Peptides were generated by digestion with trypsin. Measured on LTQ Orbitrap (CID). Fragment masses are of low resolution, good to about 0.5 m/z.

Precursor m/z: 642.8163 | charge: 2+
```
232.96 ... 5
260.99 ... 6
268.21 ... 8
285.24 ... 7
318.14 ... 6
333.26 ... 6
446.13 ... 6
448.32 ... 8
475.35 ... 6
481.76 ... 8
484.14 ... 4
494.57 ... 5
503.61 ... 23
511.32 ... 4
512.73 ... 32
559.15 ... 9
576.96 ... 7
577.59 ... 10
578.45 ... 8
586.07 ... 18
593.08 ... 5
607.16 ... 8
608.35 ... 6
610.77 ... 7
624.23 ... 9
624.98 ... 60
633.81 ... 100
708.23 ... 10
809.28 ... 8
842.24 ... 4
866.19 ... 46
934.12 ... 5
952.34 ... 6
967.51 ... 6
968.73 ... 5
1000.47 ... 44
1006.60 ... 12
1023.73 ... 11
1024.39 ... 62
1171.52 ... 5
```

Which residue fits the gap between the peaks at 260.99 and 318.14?
The gap equals 57.15 and corresponds to glycine (G), which has a residue mass of 57.02.

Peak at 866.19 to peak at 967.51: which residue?
The gap is 101.32, which matches threonine (T), residue mass 101.05.

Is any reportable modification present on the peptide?
Yes, the peptide is modified: oxidation on M7.

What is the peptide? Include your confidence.
1. IFGTGTM[+15.9949]LDSAR: 0.99

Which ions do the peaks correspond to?
333.26 (y(3)+ +SAR), 708.23 (y(6)+ +M[+15.9949]LD), 809.28 (y(7)+ +T), 866.19 (y(8)+ +G), 967.51 (y(9)+ +T), 484.14 (y(9)++), 1024.39 (y(10)+ +G), 512.73 (y(10)++), 1171.52 (y(11)+ +F), 586.07 (y(11)++), 260.99 (b(2)+ +IF), 318.14 (b(3)+ +G), 952.34 (b(9)+), 503.61 (y(10)-H2O++), 559.15 (b(6)-H2O+), 232.96 (a(2)+), 633.81 (parent-H2O++)